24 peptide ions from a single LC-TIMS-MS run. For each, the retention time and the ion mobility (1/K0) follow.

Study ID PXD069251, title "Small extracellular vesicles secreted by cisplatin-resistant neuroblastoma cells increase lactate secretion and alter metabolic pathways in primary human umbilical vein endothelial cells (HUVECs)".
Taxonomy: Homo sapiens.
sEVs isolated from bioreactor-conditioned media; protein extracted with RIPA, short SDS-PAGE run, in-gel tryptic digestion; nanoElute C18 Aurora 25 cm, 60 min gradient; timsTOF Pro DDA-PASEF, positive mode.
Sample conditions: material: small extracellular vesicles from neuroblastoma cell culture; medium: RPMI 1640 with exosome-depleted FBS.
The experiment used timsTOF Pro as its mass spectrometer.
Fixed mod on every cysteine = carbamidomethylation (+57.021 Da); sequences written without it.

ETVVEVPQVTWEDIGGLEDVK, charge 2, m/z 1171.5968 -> 1/K0 1.259, RT 51.5 min
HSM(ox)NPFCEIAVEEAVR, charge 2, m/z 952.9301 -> 1/K0 1.120, RT 34.0 min
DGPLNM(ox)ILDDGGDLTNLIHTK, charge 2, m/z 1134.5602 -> 1/K0 1.349, RT 52.5 min
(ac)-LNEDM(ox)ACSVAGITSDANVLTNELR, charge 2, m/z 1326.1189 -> 1/K0 1.350, RT 48.8 min
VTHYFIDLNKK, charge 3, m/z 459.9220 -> 1/K0 0.754, RT 20.1 min
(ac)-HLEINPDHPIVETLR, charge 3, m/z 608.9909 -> 1/K0 0.929, RT 33.6 min
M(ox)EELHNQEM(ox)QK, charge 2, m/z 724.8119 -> 1/K0 0.976, RT 8.8 min
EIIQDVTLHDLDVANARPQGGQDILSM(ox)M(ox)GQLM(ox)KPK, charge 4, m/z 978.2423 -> 1/K0 1.133, RT 37.6 min
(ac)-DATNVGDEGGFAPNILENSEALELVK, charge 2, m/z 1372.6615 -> 1/K0 1.362, RT 54.9 min
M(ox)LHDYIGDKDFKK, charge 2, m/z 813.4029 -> 1/K0 1.057, RT 14.4 min
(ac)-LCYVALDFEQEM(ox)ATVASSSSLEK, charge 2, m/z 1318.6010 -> 1/K0 1.355, RT 51.1 min
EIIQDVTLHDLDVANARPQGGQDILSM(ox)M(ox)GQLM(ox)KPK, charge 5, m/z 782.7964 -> 1/K0 1.032, RT 37.6 min
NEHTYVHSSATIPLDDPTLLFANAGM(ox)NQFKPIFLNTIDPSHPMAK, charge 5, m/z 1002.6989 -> 1/K0 1.186, RT 51.2 min
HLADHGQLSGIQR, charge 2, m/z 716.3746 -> 1/K0 1.025, RT 11.9 min
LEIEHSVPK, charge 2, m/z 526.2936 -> 1/K0 0.889, RT 15.2 min
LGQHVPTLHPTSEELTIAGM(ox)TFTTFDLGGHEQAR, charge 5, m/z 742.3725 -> 1/K0 1.030, RT 42.0 min
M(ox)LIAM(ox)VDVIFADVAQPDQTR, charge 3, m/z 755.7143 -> 1/K0 1.010, RT 52.3 min
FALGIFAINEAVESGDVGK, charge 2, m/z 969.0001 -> 1/K0 1.170, RT 53.7 min
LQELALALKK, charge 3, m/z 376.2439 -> 1/K0 0.714, RT 25.2 min
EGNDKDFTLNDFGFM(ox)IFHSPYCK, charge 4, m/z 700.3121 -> 1/K0 0.959, RT 46.6 min
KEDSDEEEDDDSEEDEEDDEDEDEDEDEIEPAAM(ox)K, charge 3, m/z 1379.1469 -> 1/K0 1.072, RT 22.0 min
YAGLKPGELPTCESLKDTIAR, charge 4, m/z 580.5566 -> 1/K0 0.915, RT 31.8 min
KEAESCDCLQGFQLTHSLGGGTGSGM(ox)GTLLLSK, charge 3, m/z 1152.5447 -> 1/K0 1.086, RT 37.1 min
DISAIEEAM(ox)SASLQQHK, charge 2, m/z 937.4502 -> 1/K0 1.163, RT 27.8 min